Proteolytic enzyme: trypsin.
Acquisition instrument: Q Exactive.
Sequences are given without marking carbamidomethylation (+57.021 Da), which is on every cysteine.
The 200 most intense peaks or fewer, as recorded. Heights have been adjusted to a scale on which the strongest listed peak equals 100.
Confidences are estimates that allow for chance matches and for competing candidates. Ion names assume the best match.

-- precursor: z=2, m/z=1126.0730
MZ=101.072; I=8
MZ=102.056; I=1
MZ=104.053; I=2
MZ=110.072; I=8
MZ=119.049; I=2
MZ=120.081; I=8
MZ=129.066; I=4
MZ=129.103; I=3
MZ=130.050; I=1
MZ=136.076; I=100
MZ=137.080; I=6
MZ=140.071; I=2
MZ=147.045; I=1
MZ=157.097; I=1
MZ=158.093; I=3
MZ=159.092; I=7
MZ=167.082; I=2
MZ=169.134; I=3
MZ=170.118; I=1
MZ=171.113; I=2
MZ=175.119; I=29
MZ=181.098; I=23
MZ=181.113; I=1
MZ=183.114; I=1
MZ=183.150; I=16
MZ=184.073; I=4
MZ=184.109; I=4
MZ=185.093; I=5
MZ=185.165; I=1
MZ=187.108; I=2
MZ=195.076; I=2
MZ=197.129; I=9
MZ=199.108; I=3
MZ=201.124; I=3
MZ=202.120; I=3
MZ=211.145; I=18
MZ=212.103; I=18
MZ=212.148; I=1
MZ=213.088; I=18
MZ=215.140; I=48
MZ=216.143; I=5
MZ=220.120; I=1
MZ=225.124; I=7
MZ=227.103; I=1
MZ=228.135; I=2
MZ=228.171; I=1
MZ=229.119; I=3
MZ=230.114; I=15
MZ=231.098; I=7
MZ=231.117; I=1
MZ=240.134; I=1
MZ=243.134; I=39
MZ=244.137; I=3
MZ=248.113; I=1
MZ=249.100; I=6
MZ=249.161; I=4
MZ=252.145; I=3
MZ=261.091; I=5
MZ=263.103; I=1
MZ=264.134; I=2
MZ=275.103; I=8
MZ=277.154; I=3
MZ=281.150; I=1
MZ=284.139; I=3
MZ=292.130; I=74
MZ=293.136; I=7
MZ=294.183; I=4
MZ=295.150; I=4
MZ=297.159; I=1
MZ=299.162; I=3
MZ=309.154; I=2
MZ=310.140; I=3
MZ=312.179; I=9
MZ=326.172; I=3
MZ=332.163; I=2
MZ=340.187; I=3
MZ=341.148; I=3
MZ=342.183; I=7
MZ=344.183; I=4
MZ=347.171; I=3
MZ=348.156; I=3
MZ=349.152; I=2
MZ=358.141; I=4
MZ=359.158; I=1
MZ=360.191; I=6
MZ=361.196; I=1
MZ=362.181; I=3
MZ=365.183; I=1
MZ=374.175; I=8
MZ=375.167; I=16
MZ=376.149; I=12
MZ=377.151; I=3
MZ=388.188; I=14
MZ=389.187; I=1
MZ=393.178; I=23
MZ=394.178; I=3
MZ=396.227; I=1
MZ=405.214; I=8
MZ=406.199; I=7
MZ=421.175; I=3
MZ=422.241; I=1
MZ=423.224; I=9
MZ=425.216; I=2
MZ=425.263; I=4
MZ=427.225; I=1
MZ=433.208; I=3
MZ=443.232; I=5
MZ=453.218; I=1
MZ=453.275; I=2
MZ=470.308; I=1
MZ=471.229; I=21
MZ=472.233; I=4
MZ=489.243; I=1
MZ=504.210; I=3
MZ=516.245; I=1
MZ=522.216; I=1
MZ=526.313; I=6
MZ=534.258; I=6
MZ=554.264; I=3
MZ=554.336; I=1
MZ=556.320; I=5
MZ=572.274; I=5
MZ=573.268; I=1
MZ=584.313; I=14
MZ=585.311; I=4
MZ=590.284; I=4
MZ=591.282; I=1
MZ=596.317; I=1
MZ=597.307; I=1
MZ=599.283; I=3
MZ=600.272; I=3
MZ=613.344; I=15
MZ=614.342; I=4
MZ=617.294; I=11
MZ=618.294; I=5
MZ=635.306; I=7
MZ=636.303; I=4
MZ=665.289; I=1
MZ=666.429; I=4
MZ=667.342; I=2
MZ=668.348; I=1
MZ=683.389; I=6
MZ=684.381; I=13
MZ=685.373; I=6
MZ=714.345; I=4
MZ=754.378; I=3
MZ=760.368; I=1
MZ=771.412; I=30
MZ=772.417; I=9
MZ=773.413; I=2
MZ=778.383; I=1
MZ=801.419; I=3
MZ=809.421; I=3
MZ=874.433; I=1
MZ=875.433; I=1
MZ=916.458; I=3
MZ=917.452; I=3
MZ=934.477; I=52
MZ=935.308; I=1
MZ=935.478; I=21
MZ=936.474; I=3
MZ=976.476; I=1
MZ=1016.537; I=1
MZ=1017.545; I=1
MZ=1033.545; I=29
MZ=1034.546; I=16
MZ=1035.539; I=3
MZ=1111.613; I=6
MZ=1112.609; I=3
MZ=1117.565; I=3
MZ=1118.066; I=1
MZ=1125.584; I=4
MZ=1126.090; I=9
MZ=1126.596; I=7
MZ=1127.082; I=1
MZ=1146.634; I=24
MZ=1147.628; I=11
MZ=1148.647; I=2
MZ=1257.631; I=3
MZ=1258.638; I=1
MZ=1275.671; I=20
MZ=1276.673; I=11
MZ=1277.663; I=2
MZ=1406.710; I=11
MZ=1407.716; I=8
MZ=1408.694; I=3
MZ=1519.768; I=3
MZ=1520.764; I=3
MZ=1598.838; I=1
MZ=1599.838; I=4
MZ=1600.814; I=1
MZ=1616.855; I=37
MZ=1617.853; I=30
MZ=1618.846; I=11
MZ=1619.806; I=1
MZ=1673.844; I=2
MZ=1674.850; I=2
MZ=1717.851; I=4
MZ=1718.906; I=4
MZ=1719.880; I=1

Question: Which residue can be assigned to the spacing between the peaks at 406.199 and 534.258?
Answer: gap=128.059; residue=glutamine (Q); residue mass=128.059

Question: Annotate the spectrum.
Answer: 175.119 [y1], 312.179 [y2], 425.263 [y3], 526.313 [y4], 613.344 [y5], 684.381 [y6], 771.412 [y7], 934.477 [y8], 1033.545 [y9], 1146.634 [y10], 1275.671 [y11], 1406.710 [y12], 1616.855 [y14], 243.134 [b2], 406.199 [b3], 534.258 [b4], 635.306 [b5], 976.476 [b8], 158.093 [y1-NH3], 295.150 [y2-NH3], 596.317 [y5-NH3], 916.458 [y8-H2O], 1598.838 [y14-H2O], 1599.838 [y14-NH3], 225.124 [b2-H2O], 388.188 [b3-H2O], 516.245 [b4-H2O], 617.294 [b5-H2O], 714.345 [b6-H2O], 102.056 [a1], 215.140 [a2], 1117.565 [precursor-NH3²⁺], 171.113 [TP-CO internal], 181.098 [TP-H2O internal], 183.150 [PL-CO internal], 199.108 [TP internal], 202.120 [QT-CO internal], 211.145 [PL internal], 212.103 [QT-H2O internal], 230.114 [QT internal], 249.161 [IY-CO internal], 261.091 [ME internal], 264.134 [YQ-CO internal], 277.154 [IY internal], 292.130 [YQ internal], 342.183 [PLM internal], 374.175 [LME internal], 375.167 [YQT-H2O internal], 393.178 [YQT internal], 405.214 [IYQ internal], 443.232 [TPLM internal], 471.229 [PLME internal], 584.313 [PLMEL internal], 101.072 [Q immonium], 104.053 [M immonium], 110.072 [H immonium], 136.076 [Y immonium], 137.080 [Y immonium isotope], 212.148 [PL internal isotope], 216.143 [a2 isotope], 231.117 [QT internal isotope], 244.137 [b2 isotope], 293.136 [YQ internal isotope], 394.178 [YQT internal isotope], 472.233 [PLME internal isotope], 585.311 [PLMEL internal isotope], 614.342 [y5 isotope], 618.294 [b5-H2O isotope], 772.417 [y7 isotope], 935.478 [y8 isotope], 936.474 [y8 2nd isotope], 1034.546 [y9 isotope], 1118.066 [precursor-NH3²⁺ isotope], 1147.628 [y10 isotope], 1276.673 [y11 isotope], 1407.716 [y12 isotope], 1617.853 [y14 isotope], 1618.846 [y14 2nd isotope]

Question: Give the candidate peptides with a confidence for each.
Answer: {"EIYQTPLMELVYSASTLHR": 0.99}

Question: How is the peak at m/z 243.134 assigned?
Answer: It is b2 at m/z 243.134: the first 2 residues (EI), charge 1+.

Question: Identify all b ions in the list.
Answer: b2, b3, b4, b5 and b8.